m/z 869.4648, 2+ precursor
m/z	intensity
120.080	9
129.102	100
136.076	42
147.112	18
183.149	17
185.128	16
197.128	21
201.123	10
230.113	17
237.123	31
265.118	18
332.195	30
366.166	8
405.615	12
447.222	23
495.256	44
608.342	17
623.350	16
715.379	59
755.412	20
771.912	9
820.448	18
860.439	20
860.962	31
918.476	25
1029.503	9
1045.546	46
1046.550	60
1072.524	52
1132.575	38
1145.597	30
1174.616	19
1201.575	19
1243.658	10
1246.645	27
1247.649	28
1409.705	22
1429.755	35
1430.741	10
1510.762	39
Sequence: KVTYTVQYFIYGQK
Est. probability: 99%
Runners-up: none close
PTMs: none
Precursor error: +0.7 ppm
Explained intensity: 60%
Source protein: Interleukin-20 receptor subunit alpha (IL20RA, Q9UHF4)
Order taken from the database: K1-V2, G12-Q13
Annotated peaks:
120.080	9	Imm-F
129.102	100	y1-H2O
136.076	42	Imm-Y
147.112	18	y1
183.149	17	unknown
185.128	16	unknown
197.128	21	unknown
201.123	10	int VT
230.113	17	unknown
237.123	31	int TY-CO
265.118	18	int TY
332.195	30	y3
366.166	8	int TYT
405.615	12	unknown
447.222	23	unknown
495.256	44	y4
608.342	17	y5
623.350	16	unknown
715.379	59	unknown
755.412	20	y6
771.912	9	unknown
820.448	18	b7
860.439	20	unknown
860.962	31	precursor-NH3 2+
918.476	25	y7
1029.503	9	y8-NH3
1045.546	46	unknown
1046.550	60	y8
1072.524	52	unknown
1132.575	38	unknown
1145.597	30	y9
1174.616	19	unknown
1201.575	19	unknown
1243.658	10	b10
1246.645	27	y10
1247.649	28	y10 13C
1409.705	22	y11
1429.755	35	unknown
1430.741	10	unknown
1510.762	39	y12

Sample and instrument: The sample was taken from Homo sapiens. Dissociation method: HCD.